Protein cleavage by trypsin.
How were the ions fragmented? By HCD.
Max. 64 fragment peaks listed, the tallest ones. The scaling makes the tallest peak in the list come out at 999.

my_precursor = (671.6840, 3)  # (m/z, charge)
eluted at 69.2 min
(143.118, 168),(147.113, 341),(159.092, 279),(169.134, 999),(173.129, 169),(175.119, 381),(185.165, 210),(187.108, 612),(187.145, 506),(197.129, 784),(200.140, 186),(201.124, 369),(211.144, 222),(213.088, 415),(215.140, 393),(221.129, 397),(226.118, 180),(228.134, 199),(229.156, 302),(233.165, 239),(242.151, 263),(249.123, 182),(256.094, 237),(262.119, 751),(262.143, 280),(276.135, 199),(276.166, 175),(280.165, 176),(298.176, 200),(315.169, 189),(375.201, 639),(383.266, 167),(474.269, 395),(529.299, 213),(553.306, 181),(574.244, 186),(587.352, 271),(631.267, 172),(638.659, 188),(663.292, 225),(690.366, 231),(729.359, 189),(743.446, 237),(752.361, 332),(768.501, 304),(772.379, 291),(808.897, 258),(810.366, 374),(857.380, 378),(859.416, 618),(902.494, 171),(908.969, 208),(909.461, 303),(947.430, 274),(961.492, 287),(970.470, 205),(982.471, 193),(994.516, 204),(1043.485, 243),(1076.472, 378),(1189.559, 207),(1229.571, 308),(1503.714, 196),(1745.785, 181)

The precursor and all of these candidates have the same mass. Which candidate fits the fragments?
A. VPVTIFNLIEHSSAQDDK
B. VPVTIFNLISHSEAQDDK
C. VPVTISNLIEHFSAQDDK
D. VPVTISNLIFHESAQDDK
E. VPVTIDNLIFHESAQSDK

C, i.e. VPVTISNLIEHFSAQDDK. b and y ions matched: 9 for A, 8 for B, 13 for C, 11 for D and 8 for E.

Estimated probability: 99%
Fragment assignments:
  147.113 y1
  262.143 y2
  663.292 y6
  810.366 y7
  947.430 y8
  1076.472 y9
  1189.559 y10
  1503.714 y13
  752.361 y13++
  808.897 y14++
  859.416 y15++
  908.969 y16++
  638.659 y17+++
  197.129 b2
  169.134 a2
  280.165 internal-PVT-H2O
  298.176 internal-PVT
  315.169 internal-ISN